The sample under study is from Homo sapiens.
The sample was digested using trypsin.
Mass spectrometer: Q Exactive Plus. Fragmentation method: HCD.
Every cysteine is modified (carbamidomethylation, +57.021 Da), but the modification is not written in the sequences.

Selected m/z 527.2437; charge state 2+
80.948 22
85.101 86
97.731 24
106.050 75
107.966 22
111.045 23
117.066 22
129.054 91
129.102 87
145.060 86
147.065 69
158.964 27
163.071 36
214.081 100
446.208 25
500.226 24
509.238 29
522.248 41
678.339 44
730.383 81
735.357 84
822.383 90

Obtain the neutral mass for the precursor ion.
The value is 1052.473 Da, the product of (m/z − 1.00728) and 2.

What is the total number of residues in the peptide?
It contains 13 residues.

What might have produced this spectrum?
  GSSSGGVKSSGGS - 0.99

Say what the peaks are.
106.05 y1, 117.07 a2, 145.06 b2, 163.07 y2, 214.08 b3-H2O, 446.21 b11++, 522.25 y6, 678.34 y8, 735.36 y9, 822.38 y10

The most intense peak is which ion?
m/z 214.081 is identified as b3-H2O, representing the first 3 residues (GSS), charge 1+ after loss of water.

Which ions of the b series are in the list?
b2 and b11.